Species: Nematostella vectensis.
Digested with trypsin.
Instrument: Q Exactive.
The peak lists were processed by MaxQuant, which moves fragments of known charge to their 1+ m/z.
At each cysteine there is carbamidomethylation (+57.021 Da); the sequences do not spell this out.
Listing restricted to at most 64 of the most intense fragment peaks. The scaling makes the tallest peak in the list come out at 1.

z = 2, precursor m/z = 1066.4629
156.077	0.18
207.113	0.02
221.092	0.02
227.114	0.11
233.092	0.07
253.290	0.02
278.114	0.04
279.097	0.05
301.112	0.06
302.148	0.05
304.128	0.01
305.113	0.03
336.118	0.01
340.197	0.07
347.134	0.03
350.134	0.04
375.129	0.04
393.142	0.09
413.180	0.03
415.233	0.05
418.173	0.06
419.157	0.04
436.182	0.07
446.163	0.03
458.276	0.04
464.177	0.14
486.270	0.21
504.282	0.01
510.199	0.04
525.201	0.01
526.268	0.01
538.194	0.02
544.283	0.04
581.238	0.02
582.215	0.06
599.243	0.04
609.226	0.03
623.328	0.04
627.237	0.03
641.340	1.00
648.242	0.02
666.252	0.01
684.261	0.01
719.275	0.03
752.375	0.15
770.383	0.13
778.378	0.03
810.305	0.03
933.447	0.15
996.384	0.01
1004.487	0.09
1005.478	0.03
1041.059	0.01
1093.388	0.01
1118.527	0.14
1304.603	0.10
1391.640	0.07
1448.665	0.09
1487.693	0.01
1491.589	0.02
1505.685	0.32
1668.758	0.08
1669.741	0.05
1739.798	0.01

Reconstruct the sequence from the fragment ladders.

Precursor m/z 1066.4629 at 2+ works out to 2130.911 Da neutral mass.

y ions read from the C-terminal end; the starting point is water plus a proton (19.018):
y1 156.077: +137.059 = H
y2 227.114: +71.037 = A
y3 340.197: +113.083 = L/I
y5 544.283: +204.086 = a mass that would fit F + G
y6 641.340: +97.057 = P
y7 770.383: +129.043 = E
y8 933.447: +163.064 = Y
y9 1004.487: +71.040 = A
y10 1118.527: +114.040 = N
y11 1304.603: +186.076 = W
y12 1391.640: +87.037 = S
y13 1448.665: +57.025 = G
y14 1505.685: +57.020 = G
y15 1668.758: +163.073 = Y
y16 1739.798: +71.040 = A
Mass difference, last y ion to MH+: 392.12 = a gap of unknown composition

Here is the b series, read from the N-terminus and starting from a proton (1.007):
b 278.114: +277.107 = a mass that would fit N + Y
b 393.142: +115.028 = D
b 464.177: +71.035 = A
b 627.237: +163.060 = Y
b 684.261: +57.024 = G
b 1491.589: +807.328 = a gap of unknown composition

These steps get as far as [gap 277.107]DAYGGSWNAYEP[gap 204.086]LAH, leaving the gaps open. I and L are not distinguished.

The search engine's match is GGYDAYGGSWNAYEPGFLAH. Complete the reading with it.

The gap of 277.107 is GGY, calculated 277.106.
The gap of 204.086 is GF, calculated 204.090.
Calculated mass 2130.907 Da; observed 2130.911 Da.

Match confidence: very high
Annotated peaks: y1 at 156.08; internal-GY at 221.09; y2 at 227.11; b3 at 278.11; internal-YD at 279.10; internal-PGF at 302.15; internal-GYD at 336.12; y3 at 340.20; internal-YDA at 350.13; b4-18 at 375.13; b4 at 393.14; internal-PGFL at 415.23; a5 at 436.18; b5-18 at 446.16; b5 at 464.18; internal-PGFLA at 486.27; y5 at 544.28; a6 at 599.24; b6-18 at 609.23; b6 at 627.24; y6 at 641.34; b7-18 at 666.25; b7 at 684.26; y7-18 at 752.38; y7 at 770.38; b9-18 at 810.31; y8 at 933.45; b10-18 at 996.38; y9 at 1004.49; y10 at 1118.53; y11 at 1304.60; y12 at 1391.64; y13 at 1448.67; y14-18 at 1487.69; b14 at 1491.59; y14 at 1505.69; y15 at 1668.76; y16 at 1739.80